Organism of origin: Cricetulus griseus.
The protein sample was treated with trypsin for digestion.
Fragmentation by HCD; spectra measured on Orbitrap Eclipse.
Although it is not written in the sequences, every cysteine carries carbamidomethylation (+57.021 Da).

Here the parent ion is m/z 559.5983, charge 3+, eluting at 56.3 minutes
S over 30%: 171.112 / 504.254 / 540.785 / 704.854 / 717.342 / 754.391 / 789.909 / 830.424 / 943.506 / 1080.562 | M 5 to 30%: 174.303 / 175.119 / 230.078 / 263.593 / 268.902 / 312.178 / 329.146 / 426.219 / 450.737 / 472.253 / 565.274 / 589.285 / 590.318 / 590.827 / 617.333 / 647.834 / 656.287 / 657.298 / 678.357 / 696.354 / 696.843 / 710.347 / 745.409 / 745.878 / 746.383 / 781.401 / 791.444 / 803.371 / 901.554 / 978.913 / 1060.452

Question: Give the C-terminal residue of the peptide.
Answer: R = arginine.

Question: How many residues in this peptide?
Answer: The peptide is 15 residues long.

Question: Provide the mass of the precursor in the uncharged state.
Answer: M = (m/z − 1.00728) × 3 = 1675.773 Da.

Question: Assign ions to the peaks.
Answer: y1 at 175.119, y5 at 504.254, y6 at 617.333, b6 at 656.287, b12-H2O 2+ at 657.298, y13 2+ at 717.342, y7 at 746.383, b7 at 803.371, b9 at 1060.452

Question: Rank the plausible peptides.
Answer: KDEPDAFQELGTGNR
Estimated confidence: 99%
Looks chimeric with: VAVNDVHLLQYNHR, charge 3, m/z 559.96; its peaks: b2 at 171.112, y2 at 312.178, y3 at 426.219, y4 at 589.285, y6 at 830.424, y7 at 943.506